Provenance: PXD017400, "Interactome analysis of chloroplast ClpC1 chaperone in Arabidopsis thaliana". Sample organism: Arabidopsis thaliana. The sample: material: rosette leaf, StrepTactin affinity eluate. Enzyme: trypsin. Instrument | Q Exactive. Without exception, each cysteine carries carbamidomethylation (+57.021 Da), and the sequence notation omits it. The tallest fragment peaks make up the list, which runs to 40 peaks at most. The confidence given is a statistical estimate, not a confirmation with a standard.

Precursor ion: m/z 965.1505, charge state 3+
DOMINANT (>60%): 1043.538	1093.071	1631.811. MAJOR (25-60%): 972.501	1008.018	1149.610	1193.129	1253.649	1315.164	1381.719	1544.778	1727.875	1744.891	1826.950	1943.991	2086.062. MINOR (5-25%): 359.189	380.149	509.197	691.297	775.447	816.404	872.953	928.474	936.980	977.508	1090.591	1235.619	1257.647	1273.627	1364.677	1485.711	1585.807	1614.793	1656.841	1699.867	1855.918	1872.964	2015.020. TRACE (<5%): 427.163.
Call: YTDESLVAAAQLSYQYISDRFLPDK
Match confidence: 0.99
Next best: none
Theoretical neutral mass: 2892.4182 Da
Cleavages seen: 18 of 24
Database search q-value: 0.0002
Protein: Chaperone protein ClpC1, chloroplastic (CLPC1, Q9FI56)
Position in protein: 460-484
Measured neutral mass: 2892.430 Da
Stretches of unproven order: Y1-T2, S18-D19, R20-L22, P23-K25
Annotated peaks: y13 1631.811, y18++ 1043.538, y19++ 1093.071, y14 1744.891, y14-NH3 1727.875, y12 1544.778, y17++ 1008.018, y10 1253.649, y11 1381.719, y21++ 1193.129, y16++ 972.501, y23++ 1315.164, y18 2086.062, y20++ 1149.610, y16 1943.991, y15 1872.964, y8 977.508, y3 359.189, y9 1090.591, y11-NH3 1364.677, y13-NH3 1614.793, y17 2015.020, y15++ 936.980, y6 775.447, y15-NH3 1855.918, y22++ 1257.647, b3 380.149, y15-NH3++ 928.474, y14++ 872.953, b6-H2O 691.297, y13++ 816.404